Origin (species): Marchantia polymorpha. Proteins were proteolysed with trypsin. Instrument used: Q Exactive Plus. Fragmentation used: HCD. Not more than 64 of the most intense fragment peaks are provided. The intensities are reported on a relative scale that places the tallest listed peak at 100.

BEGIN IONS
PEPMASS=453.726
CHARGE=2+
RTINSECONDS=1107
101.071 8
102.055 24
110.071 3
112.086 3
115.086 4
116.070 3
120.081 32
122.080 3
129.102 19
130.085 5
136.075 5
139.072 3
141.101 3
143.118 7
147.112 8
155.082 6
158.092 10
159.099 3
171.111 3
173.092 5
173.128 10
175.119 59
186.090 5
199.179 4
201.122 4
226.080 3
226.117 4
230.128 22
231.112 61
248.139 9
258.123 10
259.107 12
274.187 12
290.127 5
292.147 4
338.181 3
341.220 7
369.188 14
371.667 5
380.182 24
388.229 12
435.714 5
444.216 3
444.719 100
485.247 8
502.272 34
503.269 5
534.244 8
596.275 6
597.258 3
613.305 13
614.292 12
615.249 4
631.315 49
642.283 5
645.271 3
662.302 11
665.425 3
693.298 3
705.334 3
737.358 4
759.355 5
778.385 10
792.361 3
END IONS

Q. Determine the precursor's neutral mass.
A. A neutral mass of 905.437 Da follows from (m/z − 1.00728) × 2.

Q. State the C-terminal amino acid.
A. Residue: arginine (R).

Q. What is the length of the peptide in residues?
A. Residue count: 7.

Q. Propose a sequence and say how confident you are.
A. QFENNVR
Certainty: 99%
Other candidates: nothing close

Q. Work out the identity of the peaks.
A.
m/z 101.071: a1+
m/z 102.055: imm E
m/z 112.086: imm R-NH3
m/z 120.081: imm F
m/z 158.092: y1-NH3+
m/z 175.119: y1+
m/z 248.139: a2+
m/z 258.123: b2-H2O+
m/z 259.107: b2-NH3+
m/z 274.187: y2+
m/z 388.229: y3+
m/z 444.719: parent-H2O++
m/z 485.247: y4-NH3+
m/z 502.272: y4+
m/z 613.305: y5-H2O+
m/z 614.292: y5-NH3+
m/z 615.249: b5-H2O+
m/z 631.315: y5+
m/z 778.385: y6+

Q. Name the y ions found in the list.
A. y1, y2, y3, y4, y5 and y6.

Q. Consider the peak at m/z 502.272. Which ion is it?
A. m/z 502.272, ion y4+, the last 4 residues (NNVR), charge 1+.

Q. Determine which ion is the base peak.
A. The peak at m/z 444.719 comes from parent-H2O++, that is, the whole peptide after loss of water.